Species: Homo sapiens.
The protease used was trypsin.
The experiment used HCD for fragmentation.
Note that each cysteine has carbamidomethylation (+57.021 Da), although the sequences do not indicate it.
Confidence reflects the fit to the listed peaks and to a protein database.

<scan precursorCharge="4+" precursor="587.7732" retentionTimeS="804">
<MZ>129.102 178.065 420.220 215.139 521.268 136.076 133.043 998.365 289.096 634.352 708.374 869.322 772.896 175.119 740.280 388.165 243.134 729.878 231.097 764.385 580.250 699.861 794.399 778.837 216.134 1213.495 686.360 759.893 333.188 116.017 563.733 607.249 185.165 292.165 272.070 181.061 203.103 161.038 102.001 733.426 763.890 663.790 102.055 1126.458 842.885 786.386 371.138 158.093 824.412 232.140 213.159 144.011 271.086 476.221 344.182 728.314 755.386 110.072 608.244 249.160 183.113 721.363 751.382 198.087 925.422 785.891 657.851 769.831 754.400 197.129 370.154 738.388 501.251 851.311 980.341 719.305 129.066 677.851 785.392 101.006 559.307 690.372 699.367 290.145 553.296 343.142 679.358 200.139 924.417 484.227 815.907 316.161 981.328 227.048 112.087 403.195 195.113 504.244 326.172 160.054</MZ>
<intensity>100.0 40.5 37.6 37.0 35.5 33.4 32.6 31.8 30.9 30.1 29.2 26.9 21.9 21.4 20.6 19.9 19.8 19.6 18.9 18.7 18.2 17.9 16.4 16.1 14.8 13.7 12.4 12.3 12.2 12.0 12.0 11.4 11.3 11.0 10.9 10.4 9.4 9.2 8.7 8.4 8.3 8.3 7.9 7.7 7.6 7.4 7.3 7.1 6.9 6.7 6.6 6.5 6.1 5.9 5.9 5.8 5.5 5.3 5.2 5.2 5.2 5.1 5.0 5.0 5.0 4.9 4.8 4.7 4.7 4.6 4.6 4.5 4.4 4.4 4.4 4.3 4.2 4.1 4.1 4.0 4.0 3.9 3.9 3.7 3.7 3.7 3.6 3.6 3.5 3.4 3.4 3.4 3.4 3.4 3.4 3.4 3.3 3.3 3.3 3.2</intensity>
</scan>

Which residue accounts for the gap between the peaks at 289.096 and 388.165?
A difference of 99.069 is observed; it matches valine (V), residue mass 99.068.

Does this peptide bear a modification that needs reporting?
None to report.

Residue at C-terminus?
Arginine, symbol R.

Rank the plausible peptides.
CQVLYKTELSKEECCSTGR - secure

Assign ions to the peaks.
175.119 = y1+; 232.140 = y2+; 333.188 = y3+; 420.220 = y4+; 580.250 = y5+; 740.280 = y6+; 869.322 = y7+; 998.365 = y8+; 1126.458 = y9+; 563.733 = y9++; 1213.495 = y10+; 607.249 = y10++; 663.790 = y11++; 728.314 = y12++; 778.837 = y13++; 842.885 = y14++; 924.417 = y15++; 289.096 = b2+; 388.165 = b3+; 501.251 = b4+; 158.093 = y1-NH3+; 316.161 = y3-NH3+; 403.195 = y4-NH3+; 851.311 = y7-H2O+; 719.305 = y12-H2O++; 769.831 = y13-H2O++; 271.086 = b2-H2O+; 272.070 = b2-NH3+; 370.154 = b3-H2O+; 371.138 = b3-NH3+; 133.043 = a1+; 326.172 = TEL-H2O internal; 344.182 = TEL internal; 102.055 = imm E; 112.087 = imm R-NH3; 136.076 = imm Y

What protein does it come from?
Follistatin (FST, P19883), residues 42 to 60.

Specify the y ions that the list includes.
y1, y2, y3, y4, y5, y6, y7, y8, y9, y10, y11, y12, y13, y14 and y15.

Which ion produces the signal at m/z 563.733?
Ion y9++ is the peak at m/z 563.733: the last 9 residues (KEECCSTGR), charge 2+.